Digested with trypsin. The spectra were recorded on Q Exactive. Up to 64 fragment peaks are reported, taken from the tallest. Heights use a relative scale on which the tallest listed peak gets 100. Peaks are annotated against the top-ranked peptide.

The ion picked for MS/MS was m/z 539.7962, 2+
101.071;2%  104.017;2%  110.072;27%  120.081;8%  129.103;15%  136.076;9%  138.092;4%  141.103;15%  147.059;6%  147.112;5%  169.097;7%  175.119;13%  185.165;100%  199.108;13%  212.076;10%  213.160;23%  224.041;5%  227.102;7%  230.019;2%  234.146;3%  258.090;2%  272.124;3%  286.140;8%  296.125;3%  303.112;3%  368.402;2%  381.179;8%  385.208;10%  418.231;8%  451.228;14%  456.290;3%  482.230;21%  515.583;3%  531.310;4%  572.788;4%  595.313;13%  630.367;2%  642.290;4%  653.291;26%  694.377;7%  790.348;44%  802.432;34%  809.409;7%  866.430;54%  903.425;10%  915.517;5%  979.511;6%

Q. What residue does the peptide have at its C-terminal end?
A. Lysine, symbol K.

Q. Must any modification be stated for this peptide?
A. Yes - oxidation on M8.

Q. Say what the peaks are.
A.
y1 +K 147.112
y2 +S 234.146
y3 +M(+15.99) 381.179
y4 +T 482.230
y5 +I 595.313
y6 +V 694.377
y7 +D 809.409
y8 +G 866.430
y9 +L 979.511
b2 +VL 213.160
b4 +GD 385.208
y1-H2O 129.103
y4-CH4SO 418.231
y8-CH4SO 802.432
y9-CH4SO 915.517
a2 185.165
int. GDV 272.124
int. LGD 286.140

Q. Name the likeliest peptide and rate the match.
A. VLGDVITM(+15.99)SK - 0.99

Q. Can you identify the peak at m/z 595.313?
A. The ion y5 accounts for m/z 595.313: the last 5 residues (ITMSK), charge 1+.